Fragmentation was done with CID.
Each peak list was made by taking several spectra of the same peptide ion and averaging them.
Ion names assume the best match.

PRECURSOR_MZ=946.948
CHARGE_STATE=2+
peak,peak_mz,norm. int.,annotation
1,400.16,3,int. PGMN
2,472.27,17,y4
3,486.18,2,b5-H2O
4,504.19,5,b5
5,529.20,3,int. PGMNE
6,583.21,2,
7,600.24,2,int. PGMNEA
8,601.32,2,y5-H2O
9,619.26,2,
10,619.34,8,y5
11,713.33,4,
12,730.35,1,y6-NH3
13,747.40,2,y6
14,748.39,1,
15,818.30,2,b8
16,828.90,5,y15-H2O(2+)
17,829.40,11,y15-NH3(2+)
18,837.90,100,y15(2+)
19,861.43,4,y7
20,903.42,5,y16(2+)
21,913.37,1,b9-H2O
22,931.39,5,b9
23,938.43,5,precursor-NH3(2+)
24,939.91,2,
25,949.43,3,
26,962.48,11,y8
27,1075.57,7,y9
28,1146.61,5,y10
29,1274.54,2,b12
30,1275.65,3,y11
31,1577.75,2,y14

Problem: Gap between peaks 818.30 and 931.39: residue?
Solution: The step is 113.09; leucine or isoleucine (L/I) has residue mass 113.08 and matches it.

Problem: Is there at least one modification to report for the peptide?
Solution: No modification to report.

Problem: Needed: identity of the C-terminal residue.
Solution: Lysine (K).

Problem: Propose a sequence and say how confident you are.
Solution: SMPGMNEALTNQFPDLK
Conf.: confident

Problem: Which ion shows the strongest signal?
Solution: Identity of m/z 837.90: y15(2+) - the last 15 residues (PGMNEALTNQFPDLK), charge 2+.